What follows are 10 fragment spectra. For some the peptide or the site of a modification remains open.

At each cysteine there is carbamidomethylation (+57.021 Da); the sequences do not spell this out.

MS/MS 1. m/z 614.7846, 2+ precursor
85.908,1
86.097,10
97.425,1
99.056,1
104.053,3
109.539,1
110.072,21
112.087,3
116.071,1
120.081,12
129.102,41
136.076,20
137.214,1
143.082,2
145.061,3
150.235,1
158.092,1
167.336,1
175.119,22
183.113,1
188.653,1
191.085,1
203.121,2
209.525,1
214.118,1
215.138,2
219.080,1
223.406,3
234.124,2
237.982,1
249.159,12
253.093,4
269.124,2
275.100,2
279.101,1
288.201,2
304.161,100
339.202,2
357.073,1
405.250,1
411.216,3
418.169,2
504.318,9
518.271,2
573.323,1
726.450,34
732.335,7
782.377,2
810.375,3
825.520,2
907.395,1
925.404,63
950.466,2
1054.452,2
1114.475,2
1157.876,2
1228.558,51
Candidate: [Acetyl]-SYDRFVDER (confidence 25%)
Assigned peaks: Imm-R-NH3 = 112.09; Imm-F = 120.08; Imm-Y = 136.08; y1-NH3 = 158.09; y1 = 175.12; b2-H2O = 275.10; y2 = 304.16; y6++ = 411.22; int(DRFV) = 518.27; a6 = 782.38; b6 = 810.38; b7-H2O = 907.40; b7 = 925.40; b8 = 1054.45; precursor = 1228.56

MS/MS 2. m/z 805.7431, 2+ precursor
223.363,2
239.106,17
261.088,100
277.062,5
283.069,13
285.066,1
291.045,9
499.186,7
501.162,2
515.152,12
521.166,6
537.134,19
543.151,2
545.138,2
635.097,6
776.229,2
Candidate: unknown

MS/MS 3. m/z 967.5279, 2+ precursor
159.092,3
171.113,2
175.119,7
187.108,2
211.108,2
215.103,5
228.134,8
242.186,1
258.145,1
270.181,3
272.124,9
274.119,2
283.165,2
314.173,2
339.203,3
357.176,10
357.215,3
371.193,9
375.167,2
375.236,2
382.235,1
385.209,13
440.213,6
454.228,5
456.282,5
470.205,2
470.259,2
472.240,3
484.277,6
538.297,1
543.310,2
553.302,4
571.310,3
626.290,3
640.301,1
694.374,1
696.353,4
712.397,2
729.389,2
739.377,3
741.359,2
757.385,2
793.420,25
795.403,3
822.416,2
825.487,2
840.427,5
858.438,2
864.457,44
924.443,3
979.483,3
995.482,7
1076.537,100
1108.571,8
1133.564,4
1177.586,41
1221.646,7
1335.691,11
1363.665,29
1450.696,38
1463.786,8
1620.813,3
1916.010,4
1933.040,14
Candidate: none found

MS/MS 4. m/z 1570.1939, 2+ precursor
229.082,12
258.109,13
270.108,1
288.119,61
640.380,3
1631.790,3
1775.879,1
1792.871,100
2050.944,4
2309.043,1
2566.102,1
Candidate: MCACPCHDNMYQLVRNTVALMAQAER (confidence 60%)
Assigned peaks: b21 = 2566.10

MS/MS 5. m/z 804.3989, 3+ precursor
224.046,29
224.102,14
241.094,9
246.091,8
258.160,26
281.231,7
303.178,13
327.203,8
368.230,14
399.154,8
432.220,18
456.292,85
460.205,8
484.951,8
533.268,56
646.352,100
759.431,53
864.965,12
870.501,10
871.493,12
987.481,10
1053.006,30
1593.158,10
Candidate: no peptide assigned

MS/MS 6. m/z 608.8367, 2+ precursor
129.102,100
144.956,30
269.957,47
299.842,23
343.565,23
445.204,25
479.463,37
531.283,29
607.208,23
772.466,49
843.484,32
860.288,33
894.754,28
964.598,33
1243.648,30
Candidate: SSAQAIKDQLR (confidence 60%)
Assigned peaks: b5 = 445.20; y4 = 531.28; y6 = 772.47

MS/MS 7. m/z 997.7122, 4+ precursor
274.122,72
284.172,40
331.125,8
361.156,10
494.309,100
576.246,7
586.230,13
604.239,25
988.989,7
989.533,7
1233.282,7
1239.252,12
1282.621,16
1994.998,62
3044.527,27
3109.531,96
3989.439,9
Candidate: YEHAGYGDITEFEPVIAELLEEAGNKPSSSVDYDDK (confidence 35%)
Assigned peaks: b6++ = 361.16

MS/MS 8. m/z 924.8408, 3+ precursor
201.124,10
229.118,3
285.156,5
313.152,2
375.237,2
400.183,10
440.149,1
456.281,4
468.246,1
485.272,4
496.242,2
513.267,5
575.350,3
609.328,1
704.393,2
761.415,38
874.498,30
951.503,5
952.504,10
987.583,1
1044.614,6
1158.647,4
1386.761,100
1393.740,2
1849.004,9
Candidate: no reliable match

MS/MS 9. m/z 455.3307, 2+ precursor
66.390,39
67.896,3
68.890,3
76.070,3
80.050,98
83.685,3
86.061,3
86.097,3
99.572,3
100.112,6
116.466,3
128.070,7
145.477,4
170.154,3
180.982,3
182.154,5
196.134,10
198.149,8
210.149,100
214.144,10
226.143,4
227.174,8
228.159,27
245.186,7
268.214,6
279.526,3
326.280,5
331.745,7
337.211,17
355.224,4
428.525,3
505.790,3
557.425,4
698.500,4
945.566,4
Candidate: unknown

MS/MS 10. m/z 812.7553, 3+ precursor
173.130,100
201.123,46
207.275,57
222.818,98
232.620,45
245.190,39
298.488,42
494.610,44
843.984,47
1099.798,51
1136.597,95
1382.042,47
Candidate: TVVEFVSSTNHVPPAGKDHTSVK (confidence 60%)
Assigned peaks: a2 = 173.13; b2 = 201.12; y11 = 1136.60

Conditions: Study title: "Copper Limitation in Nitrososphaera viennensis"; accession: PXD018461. In terms of species, the sample is from Nitrososphaera viennensis EN76. The proteins had been digested by trypsin. Acquisition instrument: Q Exactive Plus. Multiply charged fragments may be listed at their singly charged m/z, since the data were charge-deconvoluted.